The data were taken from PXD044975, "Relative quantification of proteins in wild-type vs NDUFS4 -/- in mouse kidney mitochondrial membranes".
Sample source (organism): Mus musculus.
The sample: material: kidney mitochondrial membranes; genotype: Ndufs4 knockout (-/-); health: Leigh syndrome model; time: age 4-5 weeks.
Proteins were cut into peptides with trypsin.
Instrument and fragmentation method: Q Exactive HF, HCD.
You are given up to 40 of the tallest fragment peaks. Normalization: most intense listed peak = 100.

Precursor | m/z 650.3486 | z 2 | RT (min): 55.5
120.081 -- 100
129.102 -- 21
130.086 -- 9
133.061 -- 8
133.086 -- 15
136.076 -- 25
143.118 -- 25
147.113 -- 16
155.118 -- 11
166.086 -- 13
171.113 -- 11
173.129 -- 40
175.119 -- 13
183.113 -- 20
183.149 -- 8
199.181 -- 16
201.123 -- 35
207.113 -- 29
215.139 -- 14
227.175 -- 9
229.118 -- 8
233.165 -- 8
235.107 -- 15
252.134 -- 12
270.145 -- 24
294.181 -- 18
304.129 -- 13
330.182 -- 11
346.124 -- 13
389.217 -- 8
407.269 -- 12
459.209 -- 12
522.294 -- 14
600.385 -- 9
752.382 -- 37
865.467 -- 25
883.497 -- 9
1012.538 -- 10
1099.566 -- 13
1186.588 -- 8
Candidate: LSSFLTEDLFK
Conf.: probable, 90%
PTMs: none
Calculated mass: 1298.6758 Da
Error: +5.2 ppm
Bond coverage: 9 of 10
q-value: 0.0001
Protein: Aminopeptidase N (Anpep, P97449)
Organism: Mus musculus
Observed mass: 1298.683 Da
Residues the ladder does not order: T6-E7
Annotation:
120.081: Imm-F
129.102: y1-H2O
130.086: y1-NH3
147.113: y1
173.129: a2
183.113: b2-H2O
201.123: b2
207.113: internal-SF-CO
215.139: internal-LT
229.118: internal-DL
235.107: internal-SF
270.145: b3-H2O
294.181: y2
346.124: internal-TED
407.269: y3
459.209: internal-LTED
522.294: y4
752.382: y6
865.467: y7
1012.538: y8
1099.566: y9
1186.588: y10